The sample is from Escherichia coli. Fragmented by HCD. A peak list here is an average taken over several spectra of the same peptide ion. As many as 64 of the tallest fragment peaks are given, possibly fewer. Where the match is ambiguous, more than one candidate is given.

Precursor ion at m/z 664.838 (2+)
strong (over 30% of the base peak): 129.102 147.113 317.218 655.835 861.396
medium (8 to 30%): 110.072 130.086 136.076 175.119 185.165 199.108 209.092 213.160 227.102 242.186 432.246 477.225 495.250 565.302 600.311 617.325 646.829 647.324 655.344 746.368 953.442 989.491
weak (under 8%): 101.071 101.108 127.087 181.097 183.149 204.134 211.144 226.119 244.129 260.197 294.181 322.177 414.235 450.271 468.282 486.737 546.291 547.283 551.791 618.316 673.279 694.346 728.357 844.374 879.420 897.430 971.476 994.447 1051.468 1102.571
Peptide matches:
  EPIKN[+0.9840]EANN[+0.9840]GLK (98%)
Modified residues: deamidation on N5 and deamidation on N9
Chemical formula: C56H93N15O22
Monoisotopic mass: 1327.6620 Da
Intensity explained: 72%
Backbone bonds with an ion: 11 of 11
From protein: Peptidyl-prolyl cis-trans isomerase B (ppiB, P23869)
Organism: Escherichia coli
Residues whose order the peaks leave open: none
Labelled peaks:
* 101.11 = imm. K
* 129.10 = y1-H2O
* 130.09 = y1-NH3
* 147.11 = y1
* 183.15 = int(PI-CO)
* 199.11 = a2
* 209.09 = b2-H2O
* 211.14 = int(PI)
* 227.10 = b2
* 242.19 = y2-H2O
* 244.13 = int(KN[+0.9840])
* 260.20 = y2
* 317.22 = y3
* 322.18 = b3-H2O
* 414.24 = y4-H2O
* 432.25 = y4
* 450.27 = b4-H2O
* 468.28 = b4
* 486.74 = y9-NH3++
* 495.25 = y9++
* 546.29 = y5
* 551.79 = y10++
* 565.30 = b5-H2O
* 600.31 = y11++
* 617.33 = y6
* 655.84 = precursor-H2O++
* 694.35 = b6-H2O
* 728.36 = y7-H2O
* 746.37 = y7
* 844.37 = y8-NH3
* 861.40 = y8
* 879.42 = b8-H2O
* 897.43 = b8
* 971.48 = y9-H2O
* 989.49 = y9
* 994.45 = b9-H2O
* 1051.47 = b10-H2O
* 1102.57 = y10